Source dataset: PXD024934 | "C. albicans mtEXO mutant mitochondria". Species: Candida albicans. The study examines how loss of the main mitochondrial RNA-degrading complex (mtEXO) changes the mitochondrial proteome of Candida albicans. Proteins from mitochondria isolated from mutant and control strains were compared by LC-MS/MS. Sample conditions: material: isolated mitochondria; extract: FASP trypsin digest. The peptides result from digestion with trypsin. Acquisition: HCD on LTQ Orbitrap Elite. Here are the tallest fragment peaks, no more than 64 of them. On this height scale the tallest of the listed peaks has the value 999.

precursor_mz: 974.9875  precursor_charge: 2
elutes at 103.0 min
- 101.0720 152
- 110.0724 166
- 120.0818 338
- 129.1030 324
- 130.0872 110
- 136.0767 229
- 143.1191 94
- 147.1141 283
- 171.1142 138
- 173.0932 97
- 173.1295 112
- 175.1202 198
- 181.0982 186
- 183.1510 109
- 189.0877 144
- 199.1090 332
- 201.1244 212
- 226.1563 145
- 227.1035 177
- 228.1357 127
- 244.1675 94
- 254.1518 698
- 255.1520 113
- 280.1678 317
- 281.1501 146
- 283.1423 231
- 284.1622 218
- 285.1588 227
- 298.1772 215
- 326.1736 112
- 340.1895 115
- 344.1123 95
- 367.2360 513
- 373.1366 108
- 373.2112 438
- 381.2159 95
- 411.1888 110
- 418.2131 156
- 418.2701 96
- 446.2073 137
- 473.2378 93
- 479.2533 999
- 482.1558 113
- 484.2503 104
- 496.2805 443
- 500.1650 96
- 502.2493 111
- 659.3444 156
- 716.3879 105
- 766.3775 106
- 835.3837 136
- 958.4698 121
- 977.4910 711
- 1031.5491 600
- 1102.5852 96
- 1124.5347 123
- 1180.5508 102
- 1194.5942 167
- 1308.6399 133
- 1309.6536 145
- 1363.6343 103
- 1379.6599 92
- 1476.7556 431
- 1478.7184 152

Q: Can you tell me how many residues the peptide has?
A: Residues: 18.

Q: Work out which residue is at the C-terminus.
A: Lysine [K].

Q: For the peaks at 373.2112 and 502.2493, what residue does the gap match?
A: Observed difference: 129.0381. Matching residue: glutamate (E). Residue mass: 129.0426.

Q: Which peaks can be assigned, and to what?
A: 120.0818 is immonium F | 129.1030 is y1-H2O | 130.0872 is y1-NH3 | 136.0767 is immonium Y | 147.1141 is y1 | 189.0877 is b2 | 283.1423 is internal NPA | 284.1622 is b3-H2O | 285.1588 is internal LGN | 340.1895 is internal IEP | 373.2112 is y3 | 446.2073 is internal PANY | 473.2378 is b5 | 484.2503 is y4-H2O | 502.2493 is y4 | 659.3444 is internal PFATIE | 716.3879 is y6 | 1031.5491 is y9 | 1194.5942 is y10 | 1308.6399 is y11 | 1309.6536 is y11+i | 1379.6599 is y12 | 1476.7556 is y13

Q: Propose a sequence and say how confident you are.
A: STLGNPANYPFATIEPEK
Reliability: 99%
Runners-up: -